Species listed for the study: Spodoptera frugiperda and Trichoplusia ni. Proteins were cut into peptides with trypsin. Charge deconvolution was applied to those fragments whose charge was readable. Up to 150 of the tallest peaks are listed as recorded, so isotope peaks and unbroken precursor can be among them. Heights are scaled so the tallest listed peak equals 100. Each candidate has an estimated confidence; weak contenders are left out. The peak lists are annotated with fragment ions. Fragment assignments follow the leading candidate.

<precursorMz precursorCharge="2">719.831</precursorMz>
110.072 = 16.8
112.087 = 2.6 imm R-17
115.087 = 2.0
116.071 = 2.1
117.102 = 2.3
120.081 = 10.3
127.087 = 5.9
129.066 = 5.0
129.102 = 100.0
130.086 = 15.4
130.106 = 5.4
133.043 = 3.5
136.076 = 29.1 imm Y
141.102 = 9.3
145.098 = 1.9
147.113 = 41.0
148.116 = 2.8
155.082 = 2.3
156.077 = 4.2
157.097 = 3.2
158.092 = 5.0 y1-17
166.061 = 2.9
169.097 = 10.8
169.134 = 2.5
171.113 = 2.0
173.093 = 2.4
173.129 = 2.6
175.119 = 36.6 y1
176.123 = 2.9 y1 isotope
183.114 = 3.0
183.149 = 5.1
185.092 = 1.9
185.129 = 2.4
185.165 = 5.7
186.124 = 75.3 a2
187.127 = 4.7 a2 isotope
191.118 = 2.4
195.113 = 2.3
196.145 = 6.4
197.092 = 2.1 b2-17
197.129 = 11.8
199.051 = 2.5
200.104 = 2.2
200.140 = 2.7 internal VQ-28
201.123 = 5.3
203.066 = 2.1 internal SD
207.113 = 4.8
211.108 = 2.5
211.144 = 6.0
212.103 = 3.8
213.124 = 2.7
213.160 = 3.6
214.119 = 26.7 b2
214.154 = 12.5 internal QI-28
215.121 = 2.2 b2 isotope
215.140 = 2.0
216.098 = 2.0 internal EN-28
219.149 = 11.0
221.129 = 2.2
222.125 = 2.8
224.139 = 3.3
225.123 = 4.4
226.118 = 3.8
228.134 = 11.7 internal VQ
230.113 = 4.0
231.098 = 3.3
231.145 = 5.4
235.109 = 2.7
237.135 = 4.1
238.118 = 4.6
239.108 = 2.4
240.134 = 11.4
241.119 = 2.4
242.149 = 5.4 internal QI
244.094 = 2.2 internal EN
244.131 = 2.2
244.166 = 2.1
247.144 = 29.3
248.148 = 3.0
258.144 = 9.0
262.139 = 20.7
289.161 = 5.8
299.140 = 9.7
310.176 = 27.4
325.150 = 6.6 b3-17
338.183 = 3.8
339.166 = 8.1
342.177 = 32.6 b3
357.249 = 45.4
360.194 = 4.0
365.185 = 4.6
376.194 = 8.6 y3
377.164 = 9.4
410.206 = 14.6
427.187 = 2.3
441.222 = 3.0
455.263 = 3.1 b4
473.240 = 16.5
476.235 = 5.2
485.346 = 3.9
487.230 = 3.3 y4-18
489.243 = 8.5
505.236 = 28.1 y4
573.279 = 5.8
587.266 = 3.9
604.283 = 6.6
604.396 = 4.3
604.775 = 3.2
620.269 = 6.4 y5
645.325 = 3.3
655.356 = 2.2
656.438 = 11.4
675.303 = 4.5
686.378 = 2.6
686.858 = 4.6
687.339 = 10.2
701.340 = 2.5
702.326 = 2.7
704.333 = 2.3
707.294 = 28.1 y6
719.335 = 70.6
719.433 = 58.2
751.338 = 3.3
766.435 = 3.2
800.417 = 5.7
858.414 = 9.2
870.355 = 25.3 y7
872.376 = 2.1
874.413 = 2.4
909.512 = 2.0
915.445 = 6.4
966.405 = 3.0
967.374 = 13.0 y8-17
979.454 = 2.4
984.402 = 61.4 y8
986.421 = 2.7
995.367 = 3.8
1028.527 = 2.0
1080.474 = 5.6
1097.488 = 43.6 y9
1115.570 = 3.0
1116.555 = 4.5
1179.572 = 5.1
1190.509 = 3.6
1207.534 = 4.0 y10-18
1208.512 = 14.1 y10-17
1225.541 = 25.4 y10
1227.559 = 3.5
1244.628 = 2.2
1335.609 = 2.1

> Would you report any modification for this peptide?
No, none to report.

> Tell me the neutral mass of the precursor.
The value is 1437.647 Da, the product of (m/z − 1.00728) and 2.

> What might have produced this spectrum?
NVQINYSDENSR, confident

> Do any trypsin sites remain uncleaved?
No missed cleavages.

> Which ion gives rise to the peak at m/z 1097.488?
m/z 1097.488 is due to y9, that is, the last 9 residues (INYSDENSR), charge 1+.